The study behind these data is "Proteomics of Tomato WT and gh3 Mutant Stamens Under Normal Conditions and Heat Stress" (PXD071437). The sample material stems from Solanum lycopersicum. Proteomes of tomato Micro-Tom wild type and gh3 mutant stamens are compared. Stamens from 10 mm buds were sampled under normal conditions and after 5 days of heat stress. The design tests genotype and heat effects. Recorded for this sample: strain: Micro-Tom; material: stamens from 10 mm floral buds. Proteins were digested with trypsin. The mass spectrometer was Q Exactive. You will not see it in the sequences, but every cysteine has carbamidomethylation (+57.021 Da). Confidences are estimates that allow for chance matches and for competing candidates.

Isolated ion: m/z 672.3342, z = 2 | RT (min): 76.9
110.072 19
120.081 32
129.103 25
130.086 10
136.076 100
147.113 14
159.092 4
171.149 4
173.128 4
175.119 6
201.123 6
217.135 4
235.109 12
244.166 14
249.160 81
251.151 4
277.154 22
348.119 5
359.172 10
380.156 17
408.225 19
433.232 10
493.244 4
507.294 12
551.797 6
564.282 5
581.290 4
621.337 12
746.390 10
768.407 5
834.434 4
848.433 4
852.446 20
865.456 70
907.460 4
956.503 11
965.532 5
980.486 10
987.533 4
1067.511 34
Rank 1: LYSDPFNVGGFK (confidence 99%)
Modifications: none | Molecular formula: C64H90N14O18 | Theoretical neutral mass: 1342.6558 Da | Error: -1.4 ppm | Intensity explained: 73% | Bond coverage: 8 of 11 | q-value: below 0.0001 | Protein match: ubiquitinyl hydrolase 1 (LOC101248777, A0A3Q7GP67) | Position in protein: 73-84 | Measured neutral mass: 1342.654 Da | Order not fixed by the main ion series: L1-Y2, G9-F11
Annotation: immonium Y 136.076 | a2 249.160 | y8 865.456 | y10 1067.511 | immonium F 120.081 | y1-H2O 129.103 | b2 277.154 | y4 408.225 | y1 147.113 | y5 507.294 | y6 621.337 | y9 980.486 | y1-NH3 130.086 | int(PFN) 359.172 | y8++ 433.232 | y7 768.407 | y8-NH3 848.433